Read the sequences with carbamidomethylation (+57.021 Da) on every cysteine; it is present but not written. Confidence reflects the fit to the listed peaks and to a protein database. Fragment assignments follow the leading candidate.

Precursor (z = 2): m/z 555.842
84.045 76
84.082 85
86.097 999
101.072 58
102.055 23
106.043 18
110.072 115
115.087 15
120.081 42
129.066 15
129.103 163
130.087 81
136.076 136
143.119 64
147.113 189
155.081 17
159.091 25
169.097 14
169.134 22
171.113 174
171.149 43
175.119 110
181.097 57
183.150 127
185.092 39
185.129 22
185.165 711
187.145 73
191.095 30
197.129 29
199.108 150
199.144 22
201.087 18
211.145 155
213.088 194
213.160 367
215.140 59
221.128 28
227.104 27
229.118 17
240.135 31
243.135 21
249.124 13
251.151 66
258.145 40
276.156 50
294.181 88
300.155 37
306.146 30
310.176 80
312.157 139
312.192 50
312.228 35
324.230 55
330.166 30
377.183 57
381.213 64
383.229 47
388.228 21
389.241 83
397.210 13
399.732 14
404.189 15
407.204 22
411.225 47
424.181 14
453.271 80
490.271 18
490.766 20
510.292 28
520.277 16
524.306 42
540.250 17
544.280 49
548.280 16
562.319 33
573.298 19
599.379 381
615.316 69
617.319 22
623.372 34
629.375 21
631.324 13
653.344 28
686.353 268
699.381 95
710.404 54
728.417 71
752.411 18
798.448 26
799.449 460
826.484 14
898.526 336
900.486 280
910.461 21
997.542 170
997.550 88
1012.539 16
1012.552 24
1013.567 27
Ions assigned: 84.045: E-H2O immonium; 84.082: K-NH3 immonium; 86.097: L/I immonium; 102.055: E immonium; 129.103: y1-H2O; 130.087: y1-NH3; 143.119: internal VA-CO; 147.113: y1; 171.113: internal VA; 171.149: internal VV-CO; 183.150: internal PL-CO; 185.165: a2; 199.108: internal EP-CO; 199.144: internal VV; 201.087: internal AE; 211.145: internal PL; 213.160: b2; 215.140: internal LE-CO; 227.104: internal EP; 243.135: internal LE; 258.145: y2-H2O; 276.156: y2; 300.155: internal VAE; 312.228: b3; 324.230: internal PLL; 389.241: y3; 397.210: internal VAEP; 411.225: internal AEPL; 453.271: internal EPLL; 599.379: y5; 710.404: y6-H2O; 728.417: y6; 799.449: y7; 898.526: y8
Best candidate: LVVAEPLLEK
ID confidence: firm, 99%
Competing matches: none found
Modified residues: none | Elemental formula: C52H91N11O15 | Matched intensity: 61% | From protein: Isoleucine--tRNA ligase (ileS, A0ABY3Z8U7) | Protein positions: 261-270 | Species: Streptomyces rimosus | Measured neutral mass: 1109.669 Da | Stretches of unproven order: L1-V2, P6-L7

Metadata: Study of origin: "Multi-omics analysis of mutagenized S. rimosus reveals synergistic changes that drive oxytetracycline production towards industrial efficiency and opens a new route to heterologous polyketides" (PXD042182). This sample is of Streptomyces rimosus subsp. rimosus origin. Recorded for this sample: material: cells. Digestion of the proteins employed trypsin. Tandem mass spectra were obtained on Q Exactive HF. The peak lists were processed by MaxQuant, which moves fragments of known charge to their 1+ m/z.